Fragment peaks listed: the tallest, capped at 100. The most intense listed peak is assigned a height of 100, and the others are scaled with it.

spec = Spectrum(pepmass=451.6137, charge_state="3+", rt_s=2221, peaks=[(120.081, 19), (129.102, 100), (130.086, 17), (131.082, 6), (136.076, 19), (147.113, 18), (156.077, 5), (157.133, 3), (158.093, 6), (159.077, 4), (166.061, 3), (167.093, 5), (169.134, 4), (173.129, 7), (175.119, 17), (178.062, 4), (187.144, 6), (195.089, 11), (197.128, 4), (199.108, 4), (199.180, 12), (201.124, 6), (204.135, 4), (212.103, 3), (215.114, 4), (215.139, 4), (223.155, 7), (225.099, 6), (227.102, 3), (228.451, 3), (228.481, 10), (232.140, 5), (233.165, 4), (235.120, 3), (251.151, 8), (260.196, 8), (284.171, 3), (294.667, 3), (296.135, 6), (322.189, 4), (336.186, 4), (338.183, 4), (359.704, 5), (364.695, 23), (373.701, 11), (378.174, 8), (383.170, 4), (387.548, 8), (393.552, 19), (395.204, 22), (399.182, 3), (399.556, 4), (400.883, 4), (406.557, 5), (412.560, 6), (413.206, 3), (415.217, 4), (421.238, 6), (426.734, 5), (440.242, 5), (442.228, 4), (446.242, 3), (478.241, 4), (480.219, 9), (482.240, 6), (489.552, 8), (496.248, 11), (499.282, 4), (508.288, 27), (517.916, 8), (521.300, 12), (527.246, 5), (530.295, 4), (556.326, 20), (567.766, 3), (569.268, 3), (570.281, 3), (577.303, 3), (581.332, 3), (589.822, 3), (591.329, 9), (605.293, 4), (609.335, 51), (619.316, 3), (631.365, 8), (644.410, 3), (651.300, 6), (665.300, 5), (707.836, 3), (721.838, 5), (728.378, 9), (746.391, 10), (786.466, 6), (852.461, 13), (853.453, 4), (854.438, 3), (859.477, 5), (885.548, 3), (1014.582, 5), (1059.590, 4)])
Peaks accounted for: y1 +K 147.11, y2 +I 260.20, y5 +RVE 644.41, y7 +QI 885.55, y8 +E 1014.58, y9(2+) +P 556.33, y1-18 129.10, y1-17 130.09, y8-17(2+) 499.28
Top candidate: LKPEQIRVEIK, probability 0.90
Mods: none; Chemical formula: C61H109N17O17; Calculated monoisotopic mass: 1351.8187 Da; Backbone bonds with an ion: 6 of 10; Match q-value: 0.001; Measured neutral mass: 1351.819 Da; Residues whose order the peaks leave open: L1-K2, Q5-I6, R7-E9
Likely also present: TGHSLLHTLYGR [z=3] - b2 159.08, y1 175.12, y2 232.14, b3 296.14, y3 395.20, b5 496.25, y4 508.29, b6 609.34, b7 746.39, y7 859.48, y9 1059.59

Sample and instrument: This one is from Homo sapiens. Sample details: strain: HEK-293T; material: nuclear extract; extract: mNeonGreen-Trap immunoprecipitation. Protein cleavage by trypsin. Instrument: Orbitrap Exploris 480 (fragmentation by HCD).